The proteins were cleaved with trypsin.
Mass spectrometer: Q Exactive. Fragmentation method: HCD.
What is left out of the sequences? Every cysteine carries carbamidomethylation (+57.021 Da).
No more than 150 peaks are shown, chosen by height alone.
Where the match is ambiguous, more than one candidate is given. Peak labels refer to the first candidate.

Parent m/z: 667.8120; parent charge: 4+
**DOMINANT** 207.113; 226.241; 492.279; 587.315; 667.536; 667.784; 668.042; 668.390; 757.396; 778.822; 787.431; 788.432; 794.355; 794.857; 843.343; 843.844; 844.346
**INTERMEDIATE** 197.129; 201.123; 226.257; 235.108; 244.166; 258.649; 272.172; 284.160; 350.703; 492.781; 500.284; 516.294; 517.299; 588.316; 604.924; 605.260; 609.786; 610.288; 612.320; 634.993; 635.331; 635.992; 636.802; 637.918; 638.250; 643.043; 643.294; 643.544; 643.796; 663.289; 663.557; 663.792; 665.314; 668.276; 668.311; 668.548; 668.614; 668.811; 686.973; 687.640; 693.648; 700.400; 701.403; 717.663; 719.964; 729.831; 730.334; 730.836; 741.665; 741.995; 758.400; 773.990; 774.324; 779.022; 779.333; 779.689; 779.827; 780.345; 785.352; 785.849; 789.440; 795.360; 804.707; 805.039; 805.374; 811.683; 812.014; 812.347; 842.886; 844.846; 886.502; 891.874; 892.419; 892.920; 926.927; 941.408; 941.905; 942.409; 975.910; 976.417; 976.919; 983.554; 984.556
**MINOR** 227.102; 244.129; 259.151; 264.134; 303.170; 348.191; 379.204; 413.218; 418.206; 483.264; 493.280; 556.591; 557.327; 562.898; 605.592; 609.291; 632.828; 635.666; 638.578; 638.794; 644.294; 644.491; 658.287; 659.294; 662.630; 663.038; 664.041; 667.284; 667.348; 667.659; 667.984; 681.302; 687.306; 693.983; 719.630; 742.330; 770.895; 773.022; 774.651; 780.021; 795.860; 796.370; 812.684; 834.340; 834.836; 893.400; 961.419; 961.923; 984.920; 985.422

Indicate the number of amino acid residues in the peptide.
Peptide length = 23 residues.

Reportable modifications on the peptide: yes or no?
Yes, namely phosphorylation on S10.

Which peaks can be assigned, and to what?
197.129 = internal-PV, 201.123 = internal-SL, 227.102 = b2-NH3, 244.129 = b2, 244.166 = y2, 284.160 = internal-PVS, 350.703 = y6(2+), 492.279 = y9(2+), 492.781 = y9(2+)+i, 493.280 = y9(2+)+2i, 500.284 = y4, 587.315 = y5, 588.316 = y5+i, 612.320 = y11-H2O(2+), 636.802 = b11-H3PO4(2+), 663.557 = parent-NH3(4+), 665.314 = b12-H3PO4(2+), 700.400 = y6, 701.403 = y6+i, 729.831 = b13-H3PO4(2+), 730.334 = b13-H3PO4(2+)+i, 730.836 = b13-H3PO4(2+)+2i, 778.822 = b13(2+), 787.431 = y7, 788.432 = y7+i, 789.440 = y7+2i, 794.355 = b14-H3PO4(2+), 794.857 = b14-H3PO4(2+)+i, 795.360 = b14-H3PO4(2+)+2i, 795.860 = b14-H3PO4(2+)+3i, 834.340 = b14-H2O(2+), 834.836 = b14-H2O(2+)+i, 842.886 = b15-H3PO4(2+), 843.343 = b14(2+), 843.844 = b14(2+)+i, 844.346 = b14(2+)+2i, 844.846 = b14(2+)+3i, 886.502 = y8, 891.874 = b15(2+), 892.419 = b16-H3PO4(2+), 892.920 = b16-H3PO4(2+)+i, 941.408 = b16(2+), 941.905 = b16(2+)+i, 942.409 = b16(2+)+2i, 975.910 = b17-H2O(2+), 976.417 = b17-H2O(2+)+i, 976.919 = b17-H2O(2+)+2i, 983.554 = y9, 984.556 = y9+i, 984.920 = b17(2+), 985.422 = b17(2+)+i

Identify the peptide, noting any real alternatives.
KDFGNLRQES[Phospho]DGEEPVSLSQQPK
Certainty: near certain, 99%